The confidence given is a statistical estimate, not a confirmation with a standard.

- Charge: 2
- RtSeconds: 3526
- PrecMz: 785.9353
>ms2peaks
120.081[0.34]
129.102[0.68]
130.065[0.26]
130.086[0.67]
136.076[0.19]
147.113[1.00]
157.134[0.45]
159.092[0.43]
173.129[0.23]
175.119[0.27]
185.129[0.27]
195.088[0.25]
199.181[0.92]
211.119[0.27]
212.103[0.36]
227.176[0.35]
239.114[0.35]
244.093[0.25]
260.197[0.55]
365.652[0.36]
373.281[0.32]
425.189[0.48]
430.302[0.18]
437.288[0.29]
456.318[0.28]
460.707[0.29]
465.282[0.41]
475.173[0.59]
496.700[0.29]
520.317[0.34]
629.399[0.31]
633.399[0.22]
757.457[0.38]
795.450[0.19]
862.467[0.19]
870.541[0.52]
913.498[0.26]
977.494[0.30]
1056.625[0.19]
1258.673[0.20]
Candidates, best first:
1) ALQDSWLQAQAVLK, 99%
Calculated mass: 1569.8515 Da; Mass error: +2.9 ppm; Intensity explained: 40%; Bonds covered: 9 of 13; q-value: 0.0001; Observed mass: 1569.856 Da; Order not fixed by the main ion series: A1-L2, D4-S5, A9-Q10, A11-V12
Assigned peaks: y1 = 147.113 | y1-18 = 129.102 | y1-17 = 130.086 | y2 = 260.197 | y8 = 870.541 | a2 = 157.134 | imm W = 159.092 | y7 = 757.457 | y6 = 629.399 | b2 = 185.129 | y11 = 1258.673 | y9 = 1056.625 | y4 = 430.302

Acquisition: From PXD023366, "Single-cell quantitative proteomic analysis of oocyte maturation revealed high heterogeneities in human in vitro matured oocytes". The sample material stems from Homo sapiens. Recorded for this sample: material: oocyte (single cell); time: germinal vesicle stage; treatment: none (immature). Protein cleavage by trypsin. These are HCD spectra acquired on Q Exactive HF.